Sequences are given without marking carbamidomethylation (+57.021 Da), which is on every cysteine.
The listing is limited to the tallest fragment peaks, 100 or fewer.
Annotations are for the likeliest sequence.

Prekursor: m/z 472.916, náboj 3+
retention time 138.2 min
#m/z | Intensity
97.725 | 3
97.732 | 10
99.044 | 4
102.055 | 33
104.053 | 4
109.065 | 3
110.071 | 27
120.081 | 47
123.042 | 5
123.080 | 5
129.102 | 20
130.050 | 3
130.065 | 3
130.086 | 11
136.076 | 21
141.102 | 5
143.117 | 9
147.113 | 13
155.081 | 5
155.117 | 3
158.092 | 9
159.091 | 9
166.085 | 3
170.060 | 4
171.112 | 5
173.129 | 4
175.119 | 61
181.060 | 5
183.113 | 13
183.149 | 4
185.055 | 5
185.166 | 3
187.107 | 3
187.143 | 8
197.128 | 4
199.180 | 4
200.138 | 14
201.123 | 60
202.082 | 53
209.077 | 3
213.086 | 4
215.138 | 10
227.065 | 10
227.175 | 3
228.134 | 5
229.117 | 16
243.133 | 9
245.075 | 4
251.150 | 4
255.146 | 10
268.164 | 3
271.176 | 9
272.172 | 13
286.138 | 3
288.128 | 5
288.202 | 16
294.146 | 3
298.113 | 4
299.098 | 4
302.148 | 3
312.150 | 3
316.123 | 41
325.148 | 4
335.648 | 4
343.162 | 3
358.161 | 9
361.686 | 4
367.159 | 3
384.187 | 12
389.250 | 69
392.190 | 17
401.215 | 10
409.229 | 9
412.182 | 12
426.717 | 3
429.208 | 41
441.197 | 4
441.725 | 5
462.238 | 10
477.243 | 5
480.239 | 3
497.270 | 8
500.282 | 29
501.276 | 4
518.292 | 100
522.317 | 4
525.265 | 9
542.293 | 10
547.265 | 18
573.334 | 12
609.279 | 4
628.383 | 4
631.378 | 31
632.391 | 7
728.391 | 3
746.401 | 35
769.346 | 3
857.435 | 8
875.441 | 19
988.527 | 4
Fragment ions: 175.119 = y1, 288.202 = y2, 389.250 = y3, 518.292 = y4, 631.378 = y5, 746.401 = y6, 875.441 = y7, 988.527 = y8, 202.082 = b2, 316.123 = b3, 429.208 = b4, 542.293 = b5, 158.092 = y1-NH3, 271.176 = y2-NH3, 500.282 = y4-H2O, 728.391 = y6-H2O, 857.435 = y7-H2O, 185.055 = b2-NH3, 298.113 = b3-H2O, 299.098 = b3-NH3, 412.182 = b4-NH3, 525.265 = b5-NH3, 288.128 = a3, 401.215 = a4, 187.143 = internal TL-CO, 197.128 = internal TL-H2O, 199.180 = internal IL-CO, 200.138 = internal NI-CO, 201.123 = internal DL-CO, 215.138 = internal TL, 227.065 = internal ED-H2O, 227.175 = internal IL, 228.134 = internal NI, 229.117 = internal DL, 243.133 = internal LE, 245.075 = internal ED, 358.161 = internal LED, 102.055 = E immonium
Top candidate: NSNILEDLETLR (99%)
Theoretical neutral mass: 1415.7256 Da
Intensity explained: 63%
Bond coverage: 10 of 11
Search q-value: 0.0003
Source protein: Coatomer subunit delta (Arcn1, Q5XJY5)
Residues: 73-84
Residues the ladder does not order: N1-S2

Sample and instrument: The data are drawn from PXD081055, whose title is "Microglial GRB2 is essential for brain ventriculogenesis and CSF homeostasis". The sample is from Mus musculus. Conditions of this sample: material: whole brain; genotype: microglia-specific Grb2 knockout (Cx3cr1-Cre Grb2 fl/fl); health: hydrocephalus. Digestion was done with trypsin. Which instrument and fragmentation? Q Exactive Plus and HCD.